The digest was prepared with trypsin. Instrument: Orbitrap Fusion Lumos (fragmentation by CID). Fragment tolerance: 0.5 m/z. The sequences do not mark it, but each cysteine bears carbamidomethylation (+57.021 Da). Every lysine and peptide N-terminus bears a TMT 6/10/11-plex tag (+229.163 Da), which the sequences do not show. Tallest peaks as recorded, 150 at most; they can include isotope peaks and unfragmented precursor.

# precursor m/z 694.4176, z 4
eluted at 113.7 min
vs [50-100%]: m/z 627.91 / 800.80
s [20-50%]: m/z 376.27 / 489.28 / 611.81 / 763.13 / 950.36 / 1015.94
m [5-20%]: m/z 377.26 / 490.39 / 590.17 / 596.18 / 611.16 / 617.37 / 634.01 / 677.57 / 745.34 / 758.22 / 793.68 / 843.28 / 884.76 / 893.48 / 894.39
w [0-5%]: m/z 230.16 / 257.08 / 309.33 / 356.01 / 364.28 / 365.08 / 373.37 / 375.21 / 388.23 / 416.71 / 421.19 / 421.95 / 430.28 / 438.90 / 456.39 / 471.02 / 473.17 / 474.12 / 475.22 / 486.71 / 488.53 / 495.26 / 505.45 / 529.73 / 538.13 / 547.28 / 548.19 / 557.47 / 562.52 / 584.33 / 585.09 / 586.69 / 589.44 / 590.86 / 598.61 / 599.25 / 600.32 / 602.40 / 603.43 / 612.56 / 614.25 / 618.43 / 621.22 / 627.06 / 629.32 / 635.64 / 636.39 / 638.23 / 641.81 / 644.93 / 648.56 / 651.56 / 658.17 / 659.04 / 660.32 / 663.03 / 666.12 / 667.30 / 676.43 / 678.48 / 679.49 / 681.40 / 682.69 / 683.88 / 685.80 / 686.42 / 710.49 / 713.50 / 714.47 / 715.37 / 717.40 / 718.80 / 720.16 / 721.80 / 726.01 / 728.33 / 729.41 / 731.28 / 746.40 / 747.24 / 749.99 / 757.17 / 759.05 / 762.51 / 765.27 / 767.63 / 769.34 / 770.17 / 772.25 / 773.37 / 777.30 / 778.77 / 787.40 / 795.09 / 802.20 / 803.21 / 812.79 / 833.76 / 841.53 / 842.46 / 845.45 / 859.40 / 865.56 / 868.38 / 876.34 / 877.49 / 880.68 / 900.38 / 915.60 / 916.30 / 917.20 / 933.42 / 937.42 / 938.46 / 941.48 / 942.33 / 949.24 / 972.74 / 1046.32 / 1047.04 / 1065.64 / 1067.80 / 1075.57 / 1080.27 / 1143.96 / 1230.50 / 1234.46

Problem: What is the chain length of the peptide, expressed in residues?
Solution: It contains 19 residues.

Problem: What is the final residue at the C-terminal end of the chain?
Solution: The residue is lysine (K).

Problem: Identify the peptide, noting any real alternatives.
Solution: DVLGYSKPPVAVTLMQQLK (0.99)

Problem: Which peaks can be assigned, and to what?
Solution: 376.27 -> y1 | 950.36 -> b14²⁺ | 489.28 -> y2 | 1015.94 -> b15²⁺ | 611.81 -> b7²⁺ | 843.28 -> b12²⁺ | 617.37 -> y3 | 884.76 -> b13-H2O²⁺ | 596.18 -> b4-H2O | 893.48 -> b13²⁺ | 745.34 -> y4 | 758.22 -> b10²⁺ | 490.39 -> y2 M+1 | 377.26 -> y1 M+1 | 793.68 -> b11²⁺ | 728.33 -> y4-NH3 | 618.43 -> y3 M+1 | 438.90 -> y5²⁺ | 876.34 -> y5 | 859.40 -> y5-NH3 | 746.40 -> y4 M+1 | 877.49 -> y5 M+1 | 729.41 -> y4-NH3 M+1

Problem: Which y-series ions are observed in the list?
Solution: y1, y2, y3, y4 and y5.

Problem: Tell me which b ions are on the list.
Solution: b7, b10, b11, b12, b13, b14 and b15.

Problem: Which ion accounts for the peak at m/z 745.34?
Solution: At m/z 745.34 the ion is y4, which denotes the last 4 residues (QQLK), charge 1+.